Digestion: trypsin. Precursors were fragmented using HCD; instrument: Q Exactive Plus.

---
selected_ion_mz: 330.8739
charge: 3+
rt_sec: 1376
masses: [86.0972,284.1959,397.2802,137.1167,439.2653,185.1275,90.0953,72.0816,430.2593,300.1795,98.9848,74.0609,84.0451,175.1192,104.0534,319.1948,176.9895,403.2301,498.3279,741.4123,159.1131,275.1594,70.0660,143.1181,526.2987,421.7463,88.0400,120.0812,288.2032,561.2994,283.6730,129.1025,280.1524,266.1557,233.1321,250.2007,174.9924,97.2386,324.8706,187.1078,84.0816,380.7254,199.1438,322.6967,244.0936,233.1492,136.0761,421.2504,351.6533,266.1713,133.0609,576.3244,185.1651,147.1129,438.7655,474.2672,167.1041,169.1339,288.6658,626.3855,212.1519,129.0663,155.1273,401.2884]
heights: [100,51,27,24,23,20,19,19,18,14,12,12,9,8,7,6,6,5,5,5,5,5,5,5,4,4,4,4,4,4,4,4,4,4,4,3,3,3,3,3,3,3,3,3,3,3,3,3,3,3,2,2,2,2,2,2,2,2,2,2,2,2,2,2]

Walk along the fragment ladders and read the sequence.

Neutral precursor mass: 989.600 Da, from m/z 330.8739 at charge 3+.

y series, read from the C-terminus, starting from water plus a proton (19.018):
y1 185.1275: +166.1097 = R(+10.01)
y2 284.1959: +99.0684 = V
y3 397.2802: +113.0843 = L/I
y4 498.3279: +101.0477 = T
y5 626.3855: +128.0576 = Q
y6 741.4123: +115.0268 = D
Spacing between the final y ion and MH+: 249.19 = a gap, left open

From these steps alone: [249.19 Da]DQTLVR[+10.0083]. Mass does not tell L from I, so L stands for either.

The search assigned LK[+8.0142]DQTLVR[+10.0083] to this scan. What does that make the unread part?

LK[+8.0142] accounts for the 249.19 gap (calc. 249.193).
Calculated mass 989.599 Da; observed 989.600 Da.

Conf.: high, 99%
What each peak is: y1 185.1275 | y2 284.1959 | y3 397.2802 | y3^2+ 199.1438 | y4 498.3279 | y5 626.3855 | y6 741.4123 | y7^2+ 439.2653 | b2 250.2007 | y7-18^2+ 430.2593 | b5-18 576.3244 | b5-18^2+ 288.6658 | prec-18^3+ 324.8706 | internal DQ 244.0936 | imm(V) 72.0816 | imm(T) 74.0609 | imm(Q-17) 84.0451 | imm(L/I) 86.0972 | imm(D) 88.0400